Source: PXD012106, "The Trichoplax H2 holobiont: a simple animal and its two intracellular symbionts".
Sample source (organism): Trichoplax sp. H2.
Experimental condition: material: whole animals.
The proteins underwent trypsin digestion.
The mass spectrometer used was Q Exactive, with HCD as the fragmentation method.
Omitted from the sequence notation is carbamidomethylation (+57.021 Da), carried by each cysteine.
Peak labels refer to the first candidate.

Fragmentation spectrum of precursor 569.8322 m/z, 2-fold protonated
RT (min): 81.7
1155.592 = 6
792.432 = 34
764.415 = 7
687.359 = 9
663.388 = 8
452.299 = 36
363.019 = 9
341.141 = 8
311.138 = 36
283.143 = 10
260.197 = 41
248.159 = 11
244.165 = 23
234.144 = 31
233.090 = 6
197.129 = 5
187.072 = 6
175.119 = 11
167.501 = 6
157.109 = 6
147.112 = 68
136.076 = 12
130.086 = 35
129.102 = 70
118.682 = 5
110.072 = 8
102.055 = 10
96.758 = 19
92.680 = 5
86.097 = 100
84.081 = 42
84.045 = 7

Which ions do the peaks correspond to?
86.097 = imm(L/I), 129.102 = y1-H2O, 147.112 = y1, 84.081 = imm(K-NH3), 452.299 = b4, 130.086 = y1-NH3, 792.432 = b7, 234.144 = y2, 102.055 = imm(E), 687.359 = y6, 663.388 = b6, 341.141 = int PNE, 84.045 = imm(E-H2O), 197.129 = int VP

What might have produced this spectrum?
RVPVPNELSK
Confidence: 99%